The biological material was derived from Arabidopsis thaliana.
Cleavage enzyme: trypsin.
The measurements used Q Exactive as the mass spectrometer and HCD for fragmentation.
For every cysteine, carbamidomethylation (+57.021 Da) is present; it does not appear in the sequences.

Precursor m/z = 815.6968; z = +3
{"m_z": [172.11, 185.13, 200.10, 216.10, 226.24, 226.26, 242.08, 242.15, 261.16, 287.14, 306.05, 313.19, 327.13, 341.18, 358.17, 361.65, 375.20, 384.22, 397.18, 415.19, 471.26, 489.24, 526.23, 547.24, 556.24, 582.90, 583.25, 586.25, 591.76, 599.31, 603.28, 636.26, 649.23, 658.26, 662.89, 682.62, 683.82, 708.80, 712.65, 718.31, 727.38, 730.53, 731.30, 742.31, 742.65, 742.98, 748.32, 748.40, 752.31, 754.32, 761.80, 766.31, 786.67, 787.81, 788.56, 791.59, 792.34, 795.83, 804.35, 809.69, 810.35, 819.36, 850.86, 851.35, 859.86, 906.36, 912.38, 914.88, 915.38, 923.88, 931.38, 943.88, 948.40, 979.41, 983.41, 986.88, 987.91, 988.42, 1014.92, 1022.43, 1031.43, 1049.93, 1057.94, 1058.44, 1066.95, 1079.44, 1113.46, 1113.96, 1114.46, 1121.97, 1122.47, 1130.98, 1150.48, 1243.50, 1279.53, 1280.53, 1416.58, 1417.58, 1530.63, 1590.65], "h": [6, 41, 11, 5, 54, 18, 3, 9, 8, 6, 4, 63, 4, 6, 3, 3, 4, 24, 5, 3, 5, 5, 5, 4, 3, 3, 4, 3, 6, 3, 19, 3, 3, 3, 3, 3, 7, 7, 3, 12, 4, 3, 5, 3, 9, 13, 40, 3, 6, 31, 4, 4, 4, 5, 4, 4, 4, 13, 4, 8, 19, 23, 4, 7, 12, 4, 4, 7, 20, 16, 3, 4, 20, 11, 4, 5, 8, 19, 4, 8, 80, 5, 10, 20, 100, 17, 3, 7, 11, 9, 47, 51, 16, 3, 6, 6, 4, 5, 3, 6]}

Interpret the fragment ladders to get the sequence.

For the precursor at m/z 815.6968 in charge state 3+, the neutral mass is 2444.069 Da.

y ions, from the C-terminus, starting at water plus a proton (19.018):
y2 261.16: +242.14 = possibly E + L/I, or K + N
y3 375.20: +114.04 = N
y4 489.24: +114.04 = N
y5 603.28: +114.04 = N
y6 718.31: +115.03 = D
y7 819.36: +101.05 = T
y8 948.40: +129.04 = E
y9 1079.44: +131.04 = M
y10 1150.48: +71.04 = A
y11 1279.53: +129.05 = E
y12 1416.58: +137.05 = H
y14 1590.65: +174.07 = maybe S + S
Last y ion to MH+: 854.43 = an unassigned stretch

b series | from N-terminus | start H+ (1.007):
b2 185.13: +184.12 = possibly A + L/I
b3 313.19: +128.06 = Q
b4 384.22: +71.03 = A
b5 471.26: +87.04 = S
b6 599.31: +128.05 = Q
b7 727.38: +128.07 = Q

From b 727.38, y 1590.65 and the neutral mass: 128.05 = Q

Reading, N- to C-terminus: [184.12 Da]QASQQQ[174.07 Da]HEAMETDNNN[242.14 Da] (unresolved stretches are given as masses).

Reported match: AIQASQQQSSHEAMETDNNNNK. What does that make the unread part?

184.12 = AI (calculated 184.121)
174.07 = SS (calculated 174.064)
242.14 = NK (calculated 242.138)
Total: 2444.062 Da calculated, 2444.069 Da from the precursor.

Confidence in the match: high, 99%
Ions assigned: y(19)(2+) = 1066.95; y(18)(2+) = 1031.43; b(3) = 313.19; y(20)(2+) = 1130.98; y(20)-NH3(2+) = 1122.47; b(2) = 185.13; y(20)(3+) = 754.32; b(4) = 384.22; y(7) = 819.36; y(16)-NH3(2+) = 915.38; y(19)-NH3(2+) = 1058.44; y(8) = 948.40; y(5) = 603.28; y(17)(2+) M+1 = 988.42; y(9) = 1079.44; y(16)(2+) = 923.88; y(10) = 1150.48; y(14)(2+) = 795.83; y(6) = 718.31; y(15)(2+) = 859.86; y(17)-NH3(2+) = 979.41; internal QA = 200.10; y(19)-H2O(2+) = 1057.94; y(20)-H2O(2+) = 1121.97; internal IQ = 242.15; y(17)(2+) = 987.91; parent-H2O(3+) = 809.69; y(18)-H2O(2+) = 1022.43; y(2) = 261.16; y(16)-H2O(2+) = 914.88; b(13)(2+) = 683.82; y(15)-NH3(2+) = 851.35; y(12)(2+) = 708.80; y(13)(2+) = 752.31; y(11) M+1 = 1280.53; internal QAS = 287.14; internal QA-CO = 172.11; y(11) = 1279.53; y(14) = 1590.65; b(5) = 471.26; y(4) = 489.24; internal SQ = 216.10; y(12) M+1 = 1417.58; b(7) = 727.38; y(12) = 1416.58; y(15)-H2O(2+) = 850.86; y(3) = 375.20; b(6) = 599.31; y(3)-NH3 = 358.17; y(8)-NH3 = 931.38; y(5)-NH3 = 586.25; internal QASQ = 415.19